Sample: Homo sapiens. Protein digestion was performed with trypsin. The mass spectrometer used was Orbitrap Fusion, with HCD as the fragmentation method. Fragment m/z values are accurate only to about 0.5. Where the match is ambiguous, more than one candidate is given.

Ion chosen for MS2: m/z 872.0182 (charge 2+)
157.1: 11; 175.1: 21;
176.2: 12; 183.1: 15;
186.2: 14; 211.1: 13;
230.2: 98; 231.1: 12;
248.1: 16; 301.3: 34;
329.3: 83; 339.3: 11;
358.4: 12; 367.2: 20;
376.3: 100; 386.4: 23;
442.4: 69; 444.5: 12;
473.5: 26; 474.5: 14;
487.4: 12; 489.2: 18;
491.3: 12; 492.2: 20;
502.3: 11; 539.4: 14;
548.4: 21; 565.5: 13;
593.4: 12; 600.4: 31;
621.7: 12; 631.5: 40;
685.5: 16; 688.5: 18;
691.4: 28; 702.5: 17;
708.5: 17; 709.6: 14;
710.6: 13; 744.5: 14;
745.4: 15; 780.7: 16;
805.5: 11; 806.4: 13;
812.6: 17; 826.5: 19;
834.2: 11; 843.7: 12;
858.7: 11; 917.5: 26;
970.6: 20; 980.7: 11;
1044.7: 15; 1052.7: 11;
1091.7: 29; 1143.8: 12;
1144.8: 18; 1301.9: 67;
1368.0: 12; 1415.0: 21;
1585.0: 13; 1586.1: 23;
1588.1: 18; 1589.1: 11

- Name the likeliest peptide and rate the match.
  {"[TMT6plex]-VLPLGVEDTVDK[TMT6plex]": "confident, 99%"}

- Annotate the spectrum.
  376.3 is y_1+, 329.3 is b_1+, 442.4 is b_2+, 1301.9 is y_10+, 301.3 is a_1+, 1091.7 is y_8+, 691.4 is y_4+, 917.5 is y_6-H2O+, 473.5 is y_2-H2O+, 1415.0 is y_11+, 539.4 is b_3+, 806.4 is y_5+, 358.4 is y_1-H2O+, 1368.0 is b_11+, 491.3 is y_2+, 1052.7 is b_8+